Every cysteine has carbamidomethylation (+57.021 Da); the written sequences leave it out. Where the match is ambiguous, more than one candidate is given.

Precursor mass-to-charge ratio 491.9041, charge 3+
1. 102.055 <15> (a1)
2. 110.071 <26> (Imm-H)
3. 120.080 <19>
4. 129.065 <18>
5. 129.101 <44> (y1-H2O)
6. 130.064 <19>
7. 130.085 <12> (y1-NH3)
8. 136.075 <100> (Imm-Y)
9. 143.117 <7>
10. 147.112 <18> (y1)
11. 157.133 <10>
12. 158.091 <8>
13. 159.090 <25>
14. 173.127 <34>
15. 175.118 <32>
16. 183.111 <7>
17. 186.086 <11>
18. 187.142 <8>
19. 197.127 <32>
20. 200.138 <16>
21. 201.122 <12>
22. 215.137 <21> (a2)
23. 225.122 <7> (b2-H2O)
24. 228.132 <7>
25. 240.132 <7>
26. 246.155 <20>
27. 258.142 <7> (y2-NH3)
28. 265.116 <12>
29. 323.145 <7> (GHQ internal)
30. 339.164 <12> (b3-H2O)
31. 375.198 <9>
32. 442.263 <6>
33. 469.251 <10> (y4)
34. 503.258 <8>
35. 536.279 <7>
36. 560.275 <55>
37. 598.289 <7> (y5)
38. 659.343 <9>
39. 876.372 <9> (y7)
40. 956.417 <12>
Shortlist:
1. EINLQDYEGHQK - strong
Monoisotopic mass: 1472.6896 Da | Mass error: +0.6 ppm | Matched intensity: 42% | Cleavages seen: 4 of 11 | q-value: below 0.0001 | Precursor neutral mass: 1472.690 Da | Order not shown by the fragments: E1-Q5, D6-Y7, G9-Q11

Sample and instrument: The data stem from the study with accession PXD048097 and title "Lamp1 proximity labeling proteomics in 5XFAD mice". The sample comes from Mus musculus. Proteins were digested with trypsin. Fragmentation: HCD; instrument: Q Exactive.